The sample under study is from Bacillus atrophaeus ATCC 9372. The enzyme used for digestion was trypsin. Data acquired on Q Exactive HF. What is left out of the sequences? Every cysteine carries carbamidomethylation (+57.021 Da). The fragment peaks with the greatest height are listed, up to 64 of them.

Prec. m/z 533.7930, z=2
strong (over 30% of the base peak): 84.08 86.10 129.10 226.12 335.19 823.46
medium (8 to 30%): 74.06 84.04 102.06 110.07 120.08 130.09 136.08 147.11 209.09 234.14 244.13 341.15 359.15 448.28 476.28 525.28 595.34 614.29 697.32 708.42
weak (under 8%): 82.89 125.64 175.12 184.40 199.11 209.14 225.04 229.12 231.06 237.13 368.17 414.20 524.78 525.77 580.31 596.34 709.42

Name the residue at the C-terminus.
K (lysine).

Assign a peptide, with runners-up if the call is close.
DKDIFITSK
Confidence in the match: high, 99%

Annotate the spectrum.
147.11 (y1) | 234.14 (y2) | 335.19 (y3) | 448.28 (y4) | 595.34 (y5) | 708.42 (y6) | 823.46 (y7) | 476.28 (y8^2) | 244.13 (b2) | 359.15 (b3) | 129.10 (y1-H2O) | 130.09 (y1-NH3) | 226.12 (b2-H2O) | 341.15 (b3-H2O) | 524.78 (precursor-H2O^2) | 229.12 (int(DI)) | 74.06 (imm(T)) | 84.08 (imm(K-NH3)) | 86.10 (imm(L/I)) | 120.08 (imm(F)) | 525.28 (precursor-H2O^2 M+1)